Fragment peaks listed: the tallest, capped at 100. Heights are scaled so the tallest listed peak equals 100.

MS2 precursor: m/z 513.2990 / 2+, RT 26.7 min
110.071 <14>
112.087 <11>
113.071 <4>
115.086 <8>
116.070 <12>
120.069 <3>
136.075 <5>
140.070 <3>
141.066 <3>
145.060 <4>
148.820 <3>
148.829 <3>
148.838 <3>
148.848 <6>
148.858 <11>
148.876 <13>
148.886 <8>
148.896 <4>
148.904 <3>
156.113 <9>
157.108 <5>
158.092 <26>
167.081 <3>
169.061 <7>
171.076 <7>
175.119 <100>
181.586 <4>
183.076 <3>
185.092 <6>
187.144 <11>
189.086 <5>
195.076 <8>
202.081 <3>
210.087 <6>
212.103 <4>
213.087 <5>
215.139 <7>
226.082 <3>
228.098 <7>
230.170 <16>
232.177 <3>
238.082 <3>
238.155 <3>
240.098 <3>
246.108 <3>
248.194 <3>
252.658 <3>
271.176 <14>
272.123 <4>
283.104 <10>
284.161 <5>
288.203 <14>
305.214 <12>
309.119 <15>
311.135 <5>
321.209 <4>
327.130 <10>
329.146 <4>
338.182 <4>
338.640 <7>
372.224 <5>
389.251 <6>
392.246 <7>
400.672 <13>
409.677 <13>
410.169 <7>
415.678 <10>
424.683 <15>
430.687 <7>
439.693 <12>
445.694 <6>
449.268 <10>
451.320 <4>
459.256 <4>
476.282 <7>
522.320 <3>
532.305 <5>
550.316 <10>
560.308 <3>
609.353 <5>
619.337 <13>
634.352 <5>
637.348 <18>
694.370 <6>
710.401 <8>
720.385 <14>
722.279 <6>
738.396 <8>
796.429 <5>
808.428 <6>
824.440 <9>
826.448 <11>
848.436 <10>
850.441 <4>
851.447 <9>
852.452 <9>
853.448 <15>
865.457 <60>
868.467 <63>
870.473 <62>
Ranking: {"[TMTpro]-SGTSTLR": 0.99}
Elemental formula: C36[13C]7H77N11[15N]2O15 | Monoisotopic mass: 1024.5838 Da | Share of listed intensity explained: 33% | Cleavages seen: 6 of 6 | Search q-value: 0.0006 | Protein: Sister chromatid cohesion protein PDS5 homolog B (Pds5b, Q4VA53) | Residues: 846-852 | Species: Mus musculus | Measured neutral mass: 1024.583 Da
Fragment assignments:
ion	m/z
y1	175.119
y2	288.203
y3	389.251
y4	476.282
y6	634.352
b1	392.246
b2	449.268
b3	550.316
b4	637.348
b5	738.396
y1-H2O	157.108
y1-NH3	158.092
y2-NH3	271.176
y3-NH3	372.224
y4-NH3	459.256
y5-NH3	560.308
b3-H2O	532.305
b4-H2O	619.337
b5-H2O	720.385
a3	522.320
a4	609.353
a5	710.401
GTS-H2O internal	228.098
GTS internal	246.108
R-NH3 immonium	112.087
cleaved tag	305.214

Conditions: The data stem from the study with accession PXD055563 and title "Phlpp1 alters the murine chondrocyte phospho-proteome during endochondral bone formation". The sample was taken from Mus musculus. Recorded for this sample: material: chondrocytes; extract: total protein (unenriched); fraction: 09. Enzyme: trypsin. These spectra were measured on Orbitrap Fusion Lumos.